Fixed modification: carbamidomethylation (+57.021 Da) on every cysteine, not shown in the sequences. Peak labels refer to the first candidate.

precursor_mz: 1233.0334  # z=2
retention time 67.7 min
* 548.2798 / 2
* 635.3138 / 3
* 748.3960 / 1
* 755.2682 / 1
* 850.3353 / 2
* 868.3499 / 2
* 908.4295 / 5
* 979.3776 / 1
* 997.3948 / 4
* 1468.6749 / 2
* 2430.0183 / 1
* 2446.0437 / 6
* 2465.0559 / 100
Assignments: y5 (548.28) | y6 (635.31) | y7 (748.40) | b6 (755.27) | b7-H2O (850.34) | b7 (868.35) | y8 (908.43) | b8-H2O (979.38) | b8 (997.39) | y14 (1468.67) | precursor (2465.06)
Putative peptide: CQDSYTLEGTDSTVCLSGGWTK (good)
Modifications: only the fixed ones | Monoisotopic mass: 2464.0523 Da | Bond coverage: 7 of 21 | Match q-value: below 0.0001 | From protein: Complement factor H-like (LOC115170075, A0A674CVR4)

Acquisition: For digestion, trypsin was used. Tandem mass spectra were obtained on timsTOF Pro.